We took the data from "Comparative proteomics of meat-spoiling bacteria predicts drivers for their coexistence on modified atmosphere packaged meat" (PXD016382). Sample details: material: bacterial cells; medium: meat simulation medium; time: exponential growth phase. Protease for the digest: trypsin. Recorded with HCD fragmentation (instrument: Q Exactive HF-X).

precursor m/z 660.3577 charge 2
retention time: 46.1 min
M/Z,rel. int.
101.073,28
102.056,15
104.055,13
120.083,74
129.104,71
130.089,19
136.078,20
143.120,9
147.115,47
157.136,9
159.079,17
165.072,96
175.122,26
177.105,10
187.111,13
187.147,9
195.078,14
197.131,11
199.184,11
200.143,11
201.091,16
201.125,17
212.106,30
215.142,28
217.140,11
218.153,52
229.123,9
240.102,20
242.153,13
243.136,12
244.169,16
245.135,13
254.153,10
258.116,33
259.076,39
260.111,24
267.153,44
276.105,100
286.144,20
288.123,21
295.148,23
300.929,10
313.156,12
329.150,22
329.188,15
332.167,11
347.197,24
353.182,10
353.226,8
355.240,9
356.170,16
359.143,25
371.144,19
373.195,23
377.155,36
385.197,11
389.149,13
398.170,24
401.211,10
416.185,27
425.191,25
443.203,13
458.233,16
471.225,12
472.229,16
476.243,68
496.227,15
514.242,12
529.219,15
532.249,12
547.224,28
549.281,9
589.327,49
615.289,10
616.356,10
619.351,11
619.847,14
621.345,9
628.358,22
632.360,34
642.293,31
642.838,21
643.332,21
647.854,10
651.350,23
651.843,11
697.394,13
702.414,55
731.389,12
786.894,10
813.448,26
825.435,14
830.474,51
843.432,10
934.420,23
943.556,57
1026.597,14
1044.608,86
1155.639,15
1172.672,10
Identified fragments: {"276.105": "b2", "1044.608": "y9", "129.104": "y1-H2O", "476.243": "y4", "943.556": "y8", "702.414": "y6", "218.153": "y2", "830.474": "y7", "589.327": "y5", "147.115": "y1", "259.076": "b2-NH3", "377.155": "b3", "212.106": "b2-CH4SO", "101.073": "immonium Q", "813.448": "y7-NH3", "359.143": "b3-H2O", "347.197": "y3", "651.350": "parent-H2O++", "628.358": "parent-CH4SO++", "130.089": "y1-NH3", "201.125": "y2-NH3", "472.229": "b4-H2O", "458.233": "y4-H2O", "329.188": "y3-H2O", "102.056": "immonium E", "1155.639": "y10-NH3", "1026.597": "y9-H2O", "104.055": "immonium M", "731.389": "b6", "313.156": "b3-CH4SO", "200.143": "y2-H2O", "651.843": "parent-NH3++", "1172.672": "y10", "355.240": "internal LQL"}
Possible peptides: {"M[Oxidation]QTLQLIEEAK": "high"}
Monoisotopic mass: 1318.6803 Da
Share of listed intensity explained: 47%
Source protein: Cytidine deaminase (cdd, A0A1D2LUU6)
Residues: 1-11
Neutral mass: 1318.701 Da